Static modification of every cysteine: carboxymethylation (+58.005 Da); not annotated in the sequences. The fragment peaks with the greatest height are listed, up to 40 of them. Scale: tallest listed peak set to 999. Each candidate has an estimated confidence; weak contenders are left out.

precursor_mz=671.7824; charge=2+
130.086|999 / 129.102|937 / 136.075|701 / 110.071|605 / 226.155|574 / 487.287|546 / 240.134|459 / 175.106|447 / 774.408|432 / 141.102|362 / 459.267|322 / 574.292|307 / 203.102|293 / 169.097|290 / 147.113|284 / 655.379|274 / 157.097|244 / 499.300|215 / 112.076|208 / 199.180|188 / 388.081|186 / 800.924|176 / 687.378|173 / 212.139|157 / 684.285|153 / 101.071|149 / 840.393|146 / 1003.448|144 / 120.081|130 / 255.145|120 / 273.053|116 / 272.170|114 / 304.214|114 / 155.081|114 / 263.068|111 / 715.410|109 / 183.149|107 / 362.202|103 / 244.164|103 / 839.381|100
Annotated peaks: y4 459.27 | y5 574.29 | y6 687.38 | y7 774.41 | b2-H2O 273.05 | b3-H2O 388.08 | a2 263.07 | immonium Y 136.08
Proposed sequence: ECDYSIDGINR
Certainty: 90%
Modified residues: only the fixed ones | Molecular formula: C54H83N15O23S | Precursor mass error: -0.3 ppm | Share of listed intensity explained: 21% | Bonds covered: 4 of 10 | Residues whose order the peaks leave open: E1-Y4, G8-R11

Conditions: Organisms in this study: Callithrix jacchus and Mus musculus. Recorded for this sample: health: normal; time: adult; extract: postsynaptic density fraction. Peptides were produced with trypsin as the protease. Mass spectrometer Q Exactive HF-X, fragmentation HCD.